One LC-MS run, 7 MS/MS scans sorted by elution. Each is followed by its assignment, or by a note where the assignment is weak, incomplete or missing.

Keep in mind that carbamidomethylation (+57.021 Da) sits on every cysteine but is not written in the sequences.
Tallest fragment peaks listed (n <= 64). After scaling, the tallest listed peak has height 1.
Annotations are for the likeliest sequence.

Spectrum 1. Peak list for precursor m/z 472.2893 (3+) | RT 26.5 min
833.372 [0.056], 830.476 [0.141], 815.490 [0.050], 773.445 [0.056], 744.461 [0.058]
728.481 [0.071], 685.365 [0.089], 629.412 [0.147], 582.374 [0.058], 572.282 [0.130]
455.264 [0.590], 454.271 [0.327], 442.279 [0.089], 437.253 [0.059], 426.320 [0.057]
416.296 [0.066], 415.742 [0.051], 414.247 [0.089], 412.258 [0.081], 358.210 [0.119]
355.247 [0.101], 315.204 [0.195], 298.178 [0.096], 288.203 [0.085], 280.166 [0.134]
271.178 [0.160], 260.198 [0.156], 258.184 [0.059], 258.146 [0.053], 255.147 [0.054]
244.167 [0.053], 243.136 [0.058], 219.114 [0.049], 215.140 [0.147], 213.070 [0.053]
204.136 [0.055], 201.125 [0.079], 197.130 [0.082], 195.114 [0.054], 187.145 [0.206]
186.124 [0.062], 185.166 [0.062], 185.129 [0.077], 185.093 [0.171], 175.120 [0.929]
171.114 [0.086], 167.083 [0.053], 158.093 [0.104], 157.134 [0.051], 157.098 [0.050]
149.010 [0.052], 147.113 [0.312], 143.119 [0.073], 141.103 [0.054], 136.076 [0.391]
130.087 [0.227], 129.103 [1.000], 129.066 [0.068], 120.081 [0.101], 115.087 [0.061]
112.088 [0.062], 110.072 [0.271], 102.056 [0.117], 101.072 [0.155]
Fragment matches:
ion	m/z
y1	175.120
y3	416.296
y4^2	258.184
y5	629.412
y6	728.481
b2	186.124
b7	572.282
b8	685.365
y1-17	158.093
internal-QIVN	455.264
immonium Q	101.072
immonium R-17	112.088
Suggested sequence: KGGGSGQIVNVLKR with an M+2 precursor
Confidence in the match: 99%

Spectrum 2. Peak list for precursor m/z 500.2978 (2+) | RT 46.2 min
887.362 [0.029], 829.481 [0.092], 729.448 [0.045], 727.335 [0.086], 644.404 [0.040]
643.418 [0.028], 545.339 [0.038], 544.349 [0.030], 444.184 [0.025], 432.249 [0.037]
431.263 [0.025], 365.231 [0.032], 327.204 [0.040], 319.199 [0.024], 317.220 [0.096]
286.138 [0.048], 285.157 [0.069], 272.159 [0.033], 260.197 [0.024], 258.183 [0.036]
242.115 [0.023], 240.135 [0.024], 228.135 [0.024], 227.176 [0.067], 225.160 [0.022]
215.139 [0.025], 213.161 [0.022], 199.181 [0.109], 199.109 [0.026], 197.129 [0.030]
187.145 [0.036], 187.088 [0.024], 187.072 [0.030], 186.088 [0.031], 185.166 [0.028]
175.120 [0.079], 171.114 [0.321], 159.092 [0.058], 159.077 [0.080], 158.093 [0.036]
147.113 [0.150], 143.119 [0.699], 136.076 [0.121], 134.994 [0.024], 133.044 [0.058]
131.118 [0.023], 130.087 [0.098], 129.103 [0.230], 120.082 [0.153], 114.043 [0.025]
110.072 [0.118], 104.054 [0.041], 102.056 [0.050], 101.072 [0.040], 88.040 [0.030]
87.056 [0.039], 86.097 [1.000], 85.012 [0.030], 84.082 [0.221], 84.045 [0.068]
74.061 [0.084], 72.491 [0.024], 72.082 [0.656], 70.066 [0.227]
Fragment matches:
ion	m/z
y1	147.113
y2	260.197
y3	317.220
y4	432.249
y6	644.404
y8	829.481
b2	171.114
b3	285.157
y1-18	129.103
y1-17	130.087
a2	143.119
internal-NA-28	158.093
internal-VL-28	185.166
internal-NA	186.088
internal-VL	213.161
immonium V	72.082
immonium K-17	84.082
immonium L/I	86.097
immonium N	87.056
Suggested sequence: AVNAVLN(deam)GIK
Confidence in the match: 75%
Close rivals: AVN(deam)AVLNGIK, 15%

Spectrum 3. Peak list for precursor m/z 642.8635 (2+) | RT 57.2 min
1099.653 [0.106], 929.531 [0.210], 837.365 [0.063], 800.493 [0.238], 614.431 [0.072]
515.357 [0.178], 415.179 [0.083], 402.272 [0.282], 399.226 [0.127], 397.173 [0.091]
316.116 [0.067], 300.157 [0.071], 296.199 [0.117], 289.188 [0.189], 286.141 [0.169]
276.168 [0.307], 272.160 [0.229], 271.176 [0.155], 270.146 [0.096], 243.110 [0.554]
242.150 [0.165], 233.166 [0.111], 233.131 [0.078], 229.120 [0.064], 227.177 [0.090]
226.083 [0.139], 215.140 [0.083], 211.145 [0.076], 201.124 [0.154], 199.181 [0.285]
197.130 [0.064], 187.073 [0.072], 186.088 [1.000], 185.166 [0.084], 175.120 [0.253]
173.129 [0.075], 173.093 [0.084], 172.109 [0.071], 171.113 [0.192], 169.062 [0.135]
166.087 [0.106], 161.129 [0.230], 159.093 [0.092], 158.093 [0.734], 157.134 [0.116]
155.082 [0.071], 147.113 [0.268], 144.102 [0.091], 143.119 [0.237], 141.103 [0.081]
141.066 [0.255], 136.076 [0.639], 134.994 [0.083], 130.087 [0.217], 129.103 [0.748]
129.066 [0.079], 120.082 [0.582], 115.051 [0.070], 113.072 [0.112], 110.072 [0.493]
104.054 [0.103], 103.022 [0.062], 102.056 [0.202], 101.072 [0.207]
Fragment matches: no ion series assigned
Suggested sequence: no confident match

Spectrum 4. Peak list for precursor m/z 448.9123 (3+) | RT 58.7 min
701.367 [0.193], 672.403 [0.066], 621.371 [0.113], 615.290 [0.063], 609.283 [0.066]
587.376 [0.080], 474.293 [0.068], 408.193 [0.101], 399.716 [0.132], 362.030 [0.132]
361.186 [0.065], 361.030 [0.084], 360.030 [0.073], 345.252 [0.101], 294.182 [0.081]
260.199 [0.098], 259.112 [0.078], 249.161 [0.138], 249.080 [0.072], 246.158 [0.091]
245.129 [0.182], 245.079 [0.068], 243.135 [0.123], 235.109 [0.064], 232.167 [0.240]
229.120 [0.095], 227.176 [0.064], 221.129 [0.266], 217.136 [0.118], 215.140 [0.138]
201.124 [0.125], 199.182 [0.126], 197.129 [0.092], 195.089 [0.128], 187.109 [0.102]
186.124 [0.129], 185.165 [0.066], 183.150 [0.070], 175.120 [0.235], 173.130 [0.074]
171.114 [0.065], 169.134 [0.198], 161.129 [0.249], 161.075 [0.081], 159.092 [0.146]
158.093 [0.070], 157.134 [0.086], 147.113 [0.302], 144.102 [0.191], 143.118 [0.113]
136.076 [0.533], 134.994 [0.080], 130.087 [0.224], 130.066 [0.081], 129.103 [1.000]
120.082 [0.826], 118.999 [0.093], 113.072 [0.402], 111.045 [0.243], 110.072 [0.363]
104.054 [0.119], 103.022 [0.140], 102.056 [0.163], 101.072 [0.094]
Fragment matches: no ion series assigned
Suggested sequence: no confident match

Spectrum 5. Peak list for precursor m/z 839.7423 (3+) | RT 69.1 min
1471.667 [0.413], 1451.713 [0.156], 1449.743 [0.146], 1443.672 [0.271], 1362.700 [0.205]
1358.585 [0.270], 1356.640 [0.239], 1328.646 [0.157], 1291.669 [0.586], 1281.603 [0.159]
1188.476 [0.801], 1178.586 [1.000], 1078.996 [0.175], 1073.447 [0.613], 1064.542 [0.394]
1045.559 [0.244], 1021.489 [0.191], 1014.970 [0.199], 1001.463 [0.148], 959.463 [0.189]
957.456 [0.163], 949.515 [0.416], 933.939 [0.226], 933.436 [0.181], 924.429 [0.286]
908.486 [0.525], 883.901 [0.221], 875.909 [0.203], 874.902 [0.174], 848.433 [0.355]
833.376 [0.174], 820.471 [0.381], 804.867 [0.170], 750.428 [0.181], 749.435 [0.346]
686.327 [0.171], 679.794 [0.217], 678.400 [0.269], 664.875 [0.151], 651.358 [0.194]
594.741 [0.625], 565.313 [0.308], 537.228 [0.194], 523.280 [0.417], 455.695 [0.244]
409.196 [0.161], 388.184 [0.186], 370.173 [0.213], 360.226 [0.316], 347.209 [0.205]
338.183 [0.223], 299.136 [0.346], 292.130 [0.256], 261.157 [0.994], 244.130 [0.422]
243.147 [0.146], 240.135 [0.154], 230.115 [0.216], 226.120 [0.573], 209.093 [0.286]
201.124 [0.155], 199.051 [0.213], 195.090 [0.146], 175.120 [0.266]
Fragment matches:
ion	m/z
y2	261.157
y3	360.226
y8	908.486
y9^2	523.280
y12^2	664.875
b3	409.196
b7^2	455.695
b8	1073.447
b8^2	537.228
b9	1188.476
b9^2	594.741
b11	1358.585
b11^2	679.794
b12	1471.667
b13^2	804.867
b14^2	833.376
b15^2	883.901
b16^2	933.436
b17^2	1014.970
b18^2	1078.996
y2-18	243.147
y2-17	244.130
b15-18^2	874.902
b16-18^2	924.429
a12	1443.672
internal-HG	195.090
internal-TV	201.124
internal-YQ	292.130
b16^2 iso1	933.939
Suggested sequence: DHRDWEAYDIGLHGTVYQVNK with an M+1 precursor
Confidence in the match: 99%

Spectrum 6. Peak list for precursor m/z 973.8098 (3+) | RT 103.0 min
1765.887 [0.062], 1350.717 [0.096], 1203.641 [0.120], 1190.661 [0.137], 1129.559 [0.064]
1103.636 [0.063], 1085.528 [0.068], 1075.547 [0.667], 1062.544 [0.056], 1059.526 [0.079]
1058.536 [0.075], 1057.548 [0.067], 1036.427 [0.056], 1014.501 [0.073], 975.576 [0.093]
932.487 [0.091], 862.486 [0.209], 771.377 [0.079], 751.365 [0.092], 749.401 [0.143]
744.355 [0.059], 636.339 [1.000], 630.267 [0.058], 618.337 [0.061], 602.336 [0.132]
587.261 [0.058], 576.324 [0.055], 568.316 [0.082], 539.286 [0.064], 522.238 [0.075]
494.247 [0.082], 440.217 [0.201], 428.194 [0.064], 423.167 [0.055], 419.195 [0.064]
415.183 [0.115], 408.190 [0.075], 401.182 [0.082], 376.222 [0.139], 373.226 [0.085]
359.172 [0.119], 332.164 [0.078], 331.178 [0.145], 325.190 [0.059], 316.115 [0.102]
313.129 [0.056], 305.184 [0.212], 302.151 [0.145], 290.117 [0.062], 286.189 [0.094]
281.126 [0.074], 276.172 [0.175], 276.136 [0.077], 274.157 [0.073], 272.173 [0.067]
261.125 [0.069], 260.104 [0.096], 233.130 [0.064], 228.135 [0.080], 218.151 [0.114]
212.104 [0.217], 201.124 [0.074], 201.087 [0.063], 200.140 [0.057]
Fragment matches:
ion	m/z
y2	218.151
y6	744.355
y9	1014.501
y10	1085.528
y2-18	200.140
y2-17	201.124
Suggested sequence: GEFQTAAQAEELKAEDIAGNVYSEFAK with an M+3 precursor
Confidence in the match: 60%

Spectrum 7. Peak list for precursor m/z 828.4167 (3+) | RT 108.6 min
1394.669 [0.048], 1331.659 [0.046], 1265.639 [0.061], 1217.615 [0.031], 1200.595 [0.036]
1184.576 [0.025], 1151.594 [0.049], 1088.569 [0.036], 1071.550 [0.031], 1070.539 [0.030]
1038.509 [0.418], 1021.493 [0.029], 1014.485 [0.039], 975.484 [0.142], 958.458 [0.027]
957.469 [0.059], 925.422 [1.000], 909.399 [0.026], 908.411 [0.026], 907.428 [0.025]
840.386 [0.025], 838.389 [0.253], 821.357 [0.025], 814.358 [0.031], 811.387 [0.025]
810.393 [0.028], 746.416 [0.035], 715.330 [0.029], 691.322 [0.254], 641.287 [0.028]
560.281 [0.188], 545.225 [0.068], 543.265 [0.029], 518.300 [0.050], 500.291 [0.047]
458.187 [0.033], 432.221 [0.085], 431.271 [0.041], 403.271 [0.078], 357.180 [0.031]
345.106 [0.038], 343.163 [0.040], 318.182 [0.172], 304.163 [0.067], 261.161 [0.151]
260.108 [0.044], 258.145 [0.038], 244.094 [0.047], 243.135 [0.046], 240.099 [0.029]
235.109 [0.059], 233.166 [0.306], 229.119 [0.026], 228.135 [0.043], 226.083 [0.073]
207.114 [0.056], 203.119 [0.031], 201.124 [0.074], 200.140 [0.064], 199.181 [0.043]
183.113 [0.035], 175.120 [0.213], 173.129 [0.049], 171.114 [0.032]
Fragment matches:
ion	m/z
y1	175.120
y2	304.163
y3	432.221
y4	560.281
y5	691.322
y6	838.389
y7	925.422
y8	1038.509
y9	1151.594
y10	1265.639
y11	1394.669
b2	261.161
b3	318.182
b4	431.271
b5	518.300
b7	746.416
b9	975.484
b10	1088.569
b11	1217.615
b12	1331.659
y6-17	821.357
y8-17	1021.493
b5-18	500.291
b9-18	957.469
b9-17	958.458
b10-17	1071.550
b11-17	1200.595
a2	233.166
a4	403.271
internal-IG	171.114
internal-IS-28	173.129
internal-IS-18	183.113
internal-NL-28	200.140
internal-IS	201.124
internal-SF-28	207.114
internal-EN-18	226.083
internal-NL	228.135
internal-LD	229.119
internal-SF	235.109
internal-LE	243.135
internal-EN	244.094
internal-GIS	258.145
internal-MQ	260.108
internal-LDN	343.163
internal-DND	345.106
internal-LEN	357.180
Suggested sequence: FIGISLDNDLENLISFMQQER with an M+1 precursor
Confidence in the match: 99%

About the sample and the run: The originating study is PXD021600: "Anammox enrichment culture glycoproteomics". Species in the dataset: Candidatus Kuenenia stuttgartensis and Candidatus Brocadia sapporoensis. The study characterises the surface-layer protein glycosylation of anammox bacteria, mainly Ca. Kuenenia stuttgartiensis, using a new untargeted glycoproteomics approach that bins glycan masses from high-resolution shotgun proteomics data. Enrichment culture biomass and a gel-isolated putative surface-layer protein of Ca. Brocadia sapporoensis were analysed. Proteolysis was carried out with trypsin. Recorded with HCD fragmentation (instrument: Q Exactive).